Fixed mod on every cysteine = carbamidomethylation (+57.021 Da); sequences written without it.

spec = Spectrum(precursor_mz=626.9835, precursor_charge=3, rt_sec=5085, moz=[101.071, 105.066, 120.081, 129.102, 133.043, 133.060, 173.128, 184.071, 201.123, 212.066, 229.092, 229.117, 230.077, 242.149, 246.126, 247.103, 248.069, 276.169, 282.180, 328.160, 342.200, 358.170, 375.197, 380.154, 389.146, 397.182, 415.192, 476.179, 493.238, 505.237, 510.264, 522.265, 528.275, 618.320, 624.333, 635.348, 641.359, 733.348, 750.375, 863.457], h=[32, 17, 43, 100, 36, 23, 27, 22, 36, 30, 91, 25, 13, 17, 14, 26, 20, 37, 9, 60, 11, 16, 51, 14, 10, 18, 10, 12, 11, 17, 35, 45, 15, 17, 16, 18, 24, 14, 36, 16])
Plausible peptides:
  NNVSLLQSCIDLFKNN - 0.99
Elemental formula: C80H131N23O27S; Precursor error: -1.0 ppm; Cleavages seen: 12 of 15; Protein match: Sorting nexin-5 (SNX5, Q9Y5X3); Protein positions: 389-404; Protein's organism: Homo sapiens; Residues the ladder does not order: Q7-C9
Ions assigned: 133.060 y1, 247.103 y2, 375.197 y3, 522.265 y4, 635.348 y5, 750.375 y6, 863.457 y7, 229.092 b2, 328.160 b3, 415.192 b4, 528.275 b5, 641.359 b6, 230.077 y2-NH3, 358.170 y3-NH3, 505.237 y4-NH3, 618.320 y5-NH3, 733.348 y6-NH3, 212.066 b2-NH3, 397.182 b4-H2O, 510.264 b5-H2O, 624.333 b6-NH3, 173.128 internal-SL-CO, 201.123 internal-SL, 229.117 internal-ID, 242.149 internal-LQ, 248.069 internal-SC, 276.169 internal-FK, 342.200 internal-IDL, 389.146 internal-CID, 476.179 internal-SCID, 101.071 imm. Q, 120.081 imm. F, 133.043 imm. C(cam)

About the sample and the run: Source species: Homo sapiens. Conditions of this sample: strain: HEK293T; material: cells, streptavidin pull-down of biotinylated proteins; treatment: biotin; dose: 500 µM biotin; time: 3 h biotin labelling; medium: DMEM with 10% fetal bovine serum. enzyme=trypsin. Data were collected with HCD fragmentation on LTQ Orbitrap Velos.